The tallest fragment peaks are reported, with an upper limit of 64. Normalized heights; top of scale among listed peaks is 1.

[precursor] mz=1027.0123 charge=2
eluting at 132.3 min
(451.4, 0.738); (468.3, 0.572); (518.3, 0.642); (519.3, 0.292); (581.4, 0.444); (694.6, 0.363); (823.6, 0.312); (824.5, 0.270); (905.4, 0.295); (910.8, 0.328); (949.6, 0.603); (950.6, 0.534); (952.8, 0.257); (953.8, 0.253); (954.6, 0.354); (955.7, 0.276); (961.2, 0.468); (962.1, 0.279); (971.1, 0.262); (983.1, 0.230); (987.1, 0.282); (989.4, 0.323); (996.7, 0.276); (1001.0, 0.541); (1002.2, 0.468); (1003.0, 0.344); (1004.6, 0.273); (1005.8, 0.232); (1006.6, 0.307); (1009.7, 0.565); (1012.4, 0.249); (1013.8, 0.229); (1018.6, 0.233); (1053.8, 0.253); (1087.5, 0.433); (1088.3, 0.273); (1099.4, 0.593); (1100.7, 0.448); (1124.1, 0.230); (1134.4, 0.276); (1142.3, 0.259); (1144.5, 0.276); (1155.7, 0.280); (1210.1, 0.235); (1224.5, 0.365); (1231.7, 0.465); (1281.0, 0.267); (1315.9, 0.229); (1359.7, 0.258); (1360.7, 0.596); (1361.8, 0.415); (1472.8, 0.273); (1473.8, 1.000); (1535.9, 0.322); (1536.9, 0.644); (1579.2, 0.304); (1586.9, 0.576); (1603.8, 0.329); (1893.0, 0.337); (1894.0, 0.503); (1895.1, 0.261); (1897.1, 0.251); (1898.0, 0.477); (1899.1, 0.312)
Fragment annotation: 518.3 -> y4, 1099.4 -> y8, 468.3 -> b1, 581.4 -> b2, 694.6 -> b3, 954.6 -> b5, 823.6 -> b4, 519.3 -> y4 isotope, 955.7 -> b5 isotope, 1472.8 -> y11, 1359.7 -> y10
Peptide: (+304.21)-YILEMYC(+57.02)EEPFVR, 90%
Mods: a TMTpro tag on the N-terminus and carbamidomethylation on C7
Calculated mass: 2052.0021 Da
Mass error: +3.9 ppm
Matched intensity: 18%
Cleavages seen: 6 of 12
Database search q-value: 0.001
Source protein: Pseudouridylate synthase 1 homolog (PUS1, Q9Y606)
Position in protein: 262-274
Protein's organism: Homo sapiens
Measured neutral mass: 2052.010 Da

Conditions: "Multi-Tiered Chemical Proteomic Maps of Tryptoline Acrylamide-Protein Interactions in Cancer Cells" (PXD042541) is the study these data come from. Derived from Homo sapiens. The sample: strain: Ramos; material: cells. The protease used was trypsin. The technique used to fragment the peptides was CID. Low-resolution MS/MS; allow 0.5 m/z on fragment masses.